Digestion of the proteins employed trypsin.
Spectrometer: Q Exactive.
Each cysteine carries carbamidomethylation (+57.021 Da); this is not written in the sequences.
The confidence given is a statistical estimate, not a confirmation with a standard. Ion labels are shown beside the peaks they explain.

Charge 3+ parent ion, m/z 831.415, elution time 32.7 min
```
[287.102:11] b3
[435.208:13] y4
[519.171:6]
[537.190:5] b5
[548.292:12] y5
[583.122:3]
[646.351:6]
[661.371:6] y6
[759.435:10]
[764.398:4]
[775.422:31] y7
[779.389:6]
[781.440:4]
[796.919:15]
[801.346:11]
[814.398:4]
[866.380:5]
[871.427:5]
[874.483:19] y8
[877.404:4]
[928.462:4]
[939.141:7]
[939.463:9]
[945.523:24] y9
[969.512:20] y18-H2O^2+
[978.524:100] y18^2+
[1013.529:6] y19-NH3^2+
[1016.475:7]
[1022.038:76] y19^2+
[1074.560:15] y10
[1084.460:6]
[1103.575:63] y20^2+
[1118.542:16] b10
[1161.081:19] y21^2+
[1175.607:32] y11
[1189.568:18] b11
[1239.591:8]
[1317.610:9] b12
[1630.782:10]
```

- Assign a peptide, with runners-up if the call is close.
  NGDYSPSRLQAQTEAVNLLCGAK
Posterior probability: 99%

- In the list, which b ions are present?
  b3, b5, b10, b11 and b12.

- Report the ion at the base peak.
  The peak at m/z 978.524 is the ion y18^2+, which here means the last 18 residues (PSRLQAQTEAVNLLCGAK), charge 2+.

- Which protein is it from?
  26S proteasome non-ATPase regulatory subunit 4 homolog (RPN10, P55034), residues 18 to 40 (other genes whose proteins hold it: 1).

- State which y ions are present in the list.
  y4, y5, y6, y7, y8, y9, y10, y11, y18, y19, y20 and y21.